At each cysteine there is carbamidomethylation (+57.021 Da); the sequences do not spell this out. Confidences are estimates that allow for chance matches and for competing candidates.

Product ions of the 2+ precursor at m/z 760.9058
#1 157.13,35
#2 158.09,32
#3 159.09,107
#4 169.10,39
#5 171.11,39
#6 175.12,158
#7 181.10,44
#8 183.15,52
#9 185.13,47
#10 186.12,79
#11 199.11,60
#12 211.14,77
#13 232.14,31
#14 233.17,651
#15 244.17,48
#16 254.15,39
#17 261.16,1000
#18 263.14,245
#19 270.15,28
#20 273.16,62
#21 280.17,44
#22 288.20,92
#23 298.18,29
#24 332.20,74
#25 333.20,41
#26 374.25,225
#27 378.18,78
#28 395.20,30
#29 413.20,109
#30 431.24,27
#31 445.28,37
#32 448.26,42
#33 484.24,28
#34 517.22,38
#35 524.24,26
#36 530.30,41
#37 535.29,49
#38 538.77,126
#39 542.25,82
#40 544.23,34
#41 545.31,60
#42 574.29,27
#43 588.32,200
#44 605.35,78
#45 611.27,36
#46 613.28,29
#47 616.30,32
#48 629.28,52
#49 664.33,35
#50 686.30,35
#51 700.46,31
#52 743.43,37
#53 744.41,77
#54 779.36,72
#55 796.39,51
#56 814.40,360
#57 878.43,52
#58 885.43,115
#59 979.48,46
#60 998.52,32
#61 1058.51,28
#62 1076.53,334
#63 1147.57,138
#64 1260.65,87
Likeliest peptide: IFIAPTVDESGKPF (99%)
Formula: C72H109N15O21; Precursor mass error: +3.2 ppm; Explained intensity: 66%; Bonds covered: 10 of 13; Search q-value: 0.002; Neutral mass: 1519.797 Da; Stretches of unproven order: I1-F2, G11-K12, P13-F14
Peaks accounted for:
y2: 263.14
y4: 448.26
y5: 535.29
y6: 664.33
y7: 779.36
y8: 878.43
y9: 979.48
y10: 1076.53
y10++: 538.77
y11: 1147.57
y11++: 574.29
y12: 1260.65
b2: 261.16
b3: 374.25
b4: 445.28
y4-NH3: 431.24
y10-H2O: 1058.51
a2: 233.17
int IA-CO: 157.13
int AP: 169.10
int PT-CO: 171.11
int PT-H2O: 181.10
int IA: 185.13
int GK: 186.12
int PT: 199.11
int APT: 270.15
int SGK: 273.16
int PTV-H2O: 280.17
int PTV: 298.18
int FIA: 332.20
int PTVD: 413.20
int PTVDE: 542.25
int PTVDES: 629.28

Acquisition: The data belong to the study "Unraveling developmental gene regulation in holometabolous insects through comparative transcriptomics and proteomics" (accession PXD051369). Sample organism: Bombyx mori. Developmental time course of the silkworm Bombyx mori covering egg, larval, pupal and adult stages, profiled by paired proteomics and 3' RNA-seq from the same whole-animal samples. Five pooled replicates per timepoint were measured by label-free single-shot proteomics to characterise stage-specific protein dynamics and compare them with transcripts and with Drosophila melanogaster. Sample conditions: material: whole animal; time: pupa, day 3 post-pupation; stage: pupa. Protease for the digest: trypsin. Mass spectrometer: Orbitrap Exploris 480. Fragmentation method: HCD.